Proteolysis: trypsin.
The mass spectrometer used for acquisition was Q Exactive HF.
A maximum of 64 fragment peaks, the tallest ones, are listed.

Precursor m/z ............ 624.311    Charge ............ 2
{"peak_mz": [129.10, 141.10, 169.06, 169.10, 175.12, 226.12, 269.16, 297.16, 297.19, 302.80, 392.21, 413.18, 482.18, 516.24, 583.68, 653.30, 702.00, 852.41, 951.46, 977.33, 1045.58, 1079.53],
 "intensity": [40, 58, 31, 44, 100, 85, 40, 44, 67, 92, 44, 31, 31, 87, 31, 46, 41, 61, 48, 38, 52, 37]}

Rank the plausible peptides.
APGAVAQHPEDR (confidence 99%)

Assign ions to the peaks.
* 141.10 = a2
* 169.10 = b2
* 175.12 = y1
* 226.12 = b3
* 269.16 = a4
* 297.16 = b4
* 516.24 = y4
* 653.30 = y5
* 852.41 = y7
* 951.46 = y8
* 1079.53 = y10

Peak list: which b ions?
b2, b3 and b4.

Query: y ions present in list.
y1, y4, y5, y7, y8 and y10.